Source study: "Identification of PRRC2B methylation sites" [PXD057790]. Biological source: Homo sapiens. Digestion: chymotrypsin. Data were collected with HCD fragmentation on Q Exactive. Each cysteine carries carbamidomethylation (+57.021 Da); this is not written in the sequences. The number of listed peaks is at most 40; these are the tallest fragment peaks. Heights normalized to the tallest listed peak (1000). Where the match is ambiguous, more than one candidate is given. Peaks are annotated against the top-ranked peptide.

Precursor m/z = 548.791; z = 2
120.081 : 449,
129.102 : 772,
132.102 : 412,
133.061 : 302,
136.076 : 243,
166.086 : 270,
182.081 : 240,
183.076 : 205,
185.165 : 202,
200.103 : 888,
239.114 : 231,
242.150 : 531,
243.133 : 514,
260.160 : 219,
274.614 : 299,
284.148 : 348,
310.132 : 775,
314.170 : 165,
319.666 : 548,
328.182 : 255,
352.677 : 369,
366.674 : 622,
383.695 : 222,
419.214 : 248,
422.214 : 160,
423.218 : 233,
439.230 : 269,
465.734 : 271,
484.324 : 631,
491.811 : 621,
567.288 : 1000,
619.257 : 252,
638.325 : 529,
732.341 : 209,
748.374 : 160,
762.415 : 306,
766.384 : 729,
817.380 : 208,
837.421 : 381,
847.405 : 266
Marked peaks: y1 +L (132.102) | y2 +Q (260.160) | b2 +HT (239.114) | b4 +SL (439.230) | b5 +Q (567.288) | b5^2 (284.148) | b6 +A (638.325) | b6^2 (319.666) | b7 +Q (766.384) | b7^2 (383.695) | b8 +A (837.421) | b8^2 (419.214) | y2-18 (242.150) | y2-17 (243.133) | y3-17 (314.170) | b7-18 (748.374)
Candidate peptides:
1. HTSLQAQAQL, 99%
Mods: none | Theoretical neutral mass: 1095.5673 Da | Matched intensity: 42% | Backbone bonds with an ion: 7 of 9 | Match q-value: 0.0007 | Protein: Protein PRRC2B (PRRC2B, Q5JSZ5) | Residues: 1964-1973 | Protein's organism: Homo sapiens